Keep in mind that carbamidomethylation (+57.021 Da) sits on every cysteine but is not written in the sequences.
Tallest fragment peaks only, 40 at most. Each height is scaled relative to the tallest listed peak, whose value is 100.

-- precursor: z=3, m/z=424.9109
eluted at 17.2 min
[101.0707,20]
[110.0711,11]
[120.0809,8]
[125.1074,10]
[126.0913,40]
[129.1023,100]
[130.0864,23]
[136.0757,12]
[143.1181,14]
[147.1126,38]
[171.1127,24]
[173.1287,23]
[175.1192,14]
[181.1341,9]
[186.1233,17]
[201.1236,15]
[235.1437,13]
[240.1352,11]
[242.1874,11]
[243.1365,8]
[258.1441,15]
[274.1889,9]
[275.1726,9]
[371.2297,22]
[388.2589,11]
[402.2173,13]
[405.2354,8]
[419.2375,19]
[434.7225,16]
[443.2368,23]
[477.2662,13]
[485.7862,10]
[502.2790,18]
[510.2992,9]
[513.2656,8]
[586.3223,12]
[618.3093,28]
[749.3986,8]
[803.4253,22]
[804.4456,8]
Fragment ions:
147.11 → y(1)
275.17 → y(2)
388.26 → y(3)
618.31 → y(5)
803.43 → y(7)
402.22 → y(7)(2+)
502.28 → y(9)(2+)
171.11 → b(1)
371.23 → b(3)
443.24 → b(8)(2+)
129.10 → y(1)-H2O
130.09 → y(1)-NH3
258.14 → y(2)-NH3
243.14 → y(4)-H2O(2+)
510.30 → b(5)-NH3
434.72 → b(8)-NH3(2+)
143.12 → a(1)
242.19 → a(2)
419.24 → precursor-NH3(3+)
173.13 → int VT-CO
186.12 → int GK
201.12 → int VT
101.07 → imm. Q
Best match: [+42.0106]-KVTVGKDDIQK 99%
Chemical formula: C55H97N15O19
Explained intensity: 71%
Protein's organism: Homo sapiens
Stretches of unproven order: G5-K6

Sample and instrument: Sample origin: Homo sapiens. The digesting enzyme was trypsin. The method of fragmentation was HCD.